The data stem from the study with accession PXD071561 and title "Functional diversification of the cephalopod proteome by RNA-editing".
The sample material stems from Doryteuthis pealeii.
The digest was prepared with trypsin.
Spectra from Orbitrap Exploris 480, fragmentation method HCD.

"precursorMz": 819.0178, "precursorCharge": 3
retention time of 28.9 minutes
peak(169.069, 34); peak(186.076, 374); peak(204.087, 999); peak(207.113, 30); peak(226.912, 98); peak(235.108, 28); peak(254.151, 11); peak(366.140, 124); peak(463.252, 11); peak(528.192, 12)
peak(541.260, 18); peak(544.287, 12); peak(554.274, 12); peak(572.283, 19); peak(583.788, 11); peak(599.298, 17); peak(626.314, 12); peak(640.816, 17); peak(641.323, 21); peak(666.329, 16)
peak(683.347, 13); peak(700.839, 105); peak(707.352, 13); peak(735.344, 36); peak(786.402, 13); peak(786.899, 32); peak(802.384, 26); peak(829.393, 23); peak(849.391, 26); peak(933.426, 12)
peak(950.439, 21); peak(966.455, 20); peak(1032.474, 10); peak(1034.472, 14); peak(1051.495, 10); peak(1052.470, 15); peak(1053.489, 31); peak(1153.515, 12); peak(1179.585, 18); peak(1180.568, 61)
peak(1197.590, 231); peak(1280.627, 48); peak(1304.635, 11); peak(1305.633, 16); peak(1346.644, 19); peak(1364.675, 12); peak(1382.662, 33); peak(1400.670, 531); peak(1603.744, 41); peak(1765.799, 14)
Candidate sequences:
1) SFLSHYN(+1257.45)TTK (90%)
PTMs: an N-glycan of composition HexNAc3Hex4 on N7 | Chemical formula: C102H159N17O52 | Calculated monoisotopic mass: 2454.0320 Da | Matched intensity: 81% | Backbone bonds with an ion: 6 of 9 | Measured neutral mass: 2454.032 Da | Order not fixed by the main ion series: S1-F2, L3-H5
Fragment ions: HexNAc = 204.087, Y1+ = 1400.670, HexNAc-H2O = 186.076, Y0+ = 1197.590, HexHexNAc = 366.140, Y1++ = 700.839, Y2+ = 1603.744, b6+ = 735.344, a2+ = 207.113, b2+ = 235.108, b7+ = 849.391, Y2++ = 802.384, b8+ = 950.439, b5+ = 572.283, Y0++ = 599.298, Y3+ = 1765.799, a6+ = 707.352, a5+ = 544.287, Hex2HexNAc = 528.192, y5+ = 626.314, b5-H2O+ = 554.274, y4+ = 463.252, b9+ = 1051.495